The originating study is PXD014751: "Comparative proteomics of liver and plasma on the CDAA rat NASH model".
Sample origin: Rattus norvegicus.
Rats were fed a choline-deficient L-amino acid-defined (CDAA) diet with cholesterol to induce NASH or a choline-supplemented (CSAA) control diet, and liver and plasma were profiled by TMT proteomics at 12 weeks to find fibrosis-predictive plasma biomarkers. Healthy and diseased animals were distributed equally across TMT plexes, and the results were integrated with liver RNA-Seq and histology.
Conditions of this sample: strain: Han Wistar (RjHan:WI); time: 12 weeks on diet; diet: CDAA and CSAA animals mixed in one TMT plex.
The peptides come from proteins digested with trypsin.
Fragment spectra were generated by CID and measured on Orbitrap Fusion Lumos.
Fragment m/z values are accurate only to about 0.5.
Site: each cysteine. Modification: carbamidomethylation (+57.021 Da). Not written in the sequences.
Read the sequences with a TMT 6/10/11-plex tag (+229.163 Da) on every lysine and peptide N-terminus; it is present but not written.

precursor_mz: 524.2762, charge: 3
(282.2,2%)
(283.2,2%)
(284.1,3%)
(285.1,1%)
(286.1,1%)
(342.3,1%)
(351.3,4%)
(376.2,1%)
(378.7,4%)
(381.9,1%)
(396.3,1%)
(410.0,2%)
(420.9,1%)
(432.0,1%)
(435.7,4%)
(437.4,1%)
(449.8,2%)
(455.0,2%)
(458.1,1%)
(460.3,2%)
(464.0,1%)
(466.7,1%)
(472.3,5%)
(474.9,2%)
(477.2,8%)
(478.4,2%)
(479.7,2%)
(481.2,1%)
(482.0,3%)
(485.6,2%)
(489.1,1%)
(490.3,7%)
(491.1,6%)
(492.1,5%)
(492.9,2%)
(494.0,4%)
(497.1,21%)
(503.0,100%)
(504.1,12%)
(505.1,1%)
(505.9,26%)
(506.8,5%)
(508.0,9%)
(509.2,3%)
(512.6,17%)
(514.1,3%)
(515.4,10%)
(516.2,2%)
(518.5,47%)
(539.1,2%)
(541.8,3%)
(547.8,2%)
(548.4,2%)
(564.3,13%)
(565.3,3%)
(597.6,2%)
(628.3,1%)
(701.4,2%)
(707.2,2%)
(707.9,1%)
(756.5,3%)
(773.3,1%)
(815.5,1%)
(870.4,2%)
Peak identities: y4++ 351.3, b4++ 378.7, b5++ 435.7, y6++ 472.3, y2 477.2, b2-NH3 497.1, b2 514.1, p-H2O+++ 518.5, b7++ 547.8, y3 564.3, y3 M+1 565.3, y4 701.4, b4 756.5
Putative IDs:
1) M(ox)HNQNHSTK | very high
Precursor mass error: -1.3 ppm
Source protein: Acyl-CoA thioesterase 9 (Acot9, F7ETS0)
Position in protein: 129-137
Organism: Rattus norvegicus
Measured neutral mass: 1569.807 Da
Order not shown by the fragments: M1-H2, T8-K9